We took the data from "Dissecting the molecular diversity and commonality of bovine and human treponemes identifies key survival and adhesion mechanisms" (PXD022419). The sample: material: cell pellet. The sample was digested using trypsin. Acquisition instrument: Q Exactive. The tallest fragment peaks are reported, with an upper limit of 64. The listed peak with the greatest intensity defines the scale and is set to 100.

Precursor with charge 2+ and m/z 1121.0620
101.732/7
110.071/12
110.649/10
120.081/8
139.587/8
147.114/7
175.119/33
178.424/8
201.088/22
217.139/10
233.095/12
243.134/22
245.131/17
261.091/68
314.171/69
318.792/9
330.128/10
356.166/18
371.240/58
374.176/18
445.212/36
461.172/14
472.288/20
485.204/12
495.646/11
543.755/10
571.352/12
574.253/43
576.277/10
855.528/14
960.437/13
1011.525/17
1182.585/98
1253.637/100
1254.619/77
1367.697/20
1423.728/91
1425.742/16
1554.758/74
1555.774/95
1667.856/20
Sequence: EMIEAIMGIAGNYNYVTPVR (99%)
Formula: C99H157N25O30S2
Bond coverage: 12 of 19
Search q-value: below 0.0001
Source protein: HEAT repeat domain-containing protein (FUT82_09015, A0A0B7GSG4)
Observed mass: 2240.109 Da
Ion assignments:
101.732/7 ?
110.071/12 ?
110.649/10 ?
120.081/8 ?
139.587/8 ?
147.114/7 ?
175.119/33 y1
178.424/8 ?
201.088/22 int(EA)
217.139/10 int(MI-28)
233.095/12 a2
243.134/22 int(IE)
245.131/17 int(MI)
261.091/68 b2
314.171/69 int(IEA)
318.792/9 ?
330.128/10 ?
356.166/18 b3-18
371.240/58 y3
374.176/18 b3
445.212/36 int(MIEA)
461.172/14 ?
472.288/20 y4
485.204/12 b4-18
495.646/11 ?
543.755/10 ?
571.352/12 y5
574.253/43 b5
576.277/10 ?
855.528/14 ?
960.437/13 ?
1011.525/17 y8
1182.585/98 y10
1253.637/100 y11
1254.619/77 ?
1367.697/20 ?
1423.728/91 y13
1425.742/16 ?
1554.758/74 y14
1555.774/95 y14+i
1667.856/20 y15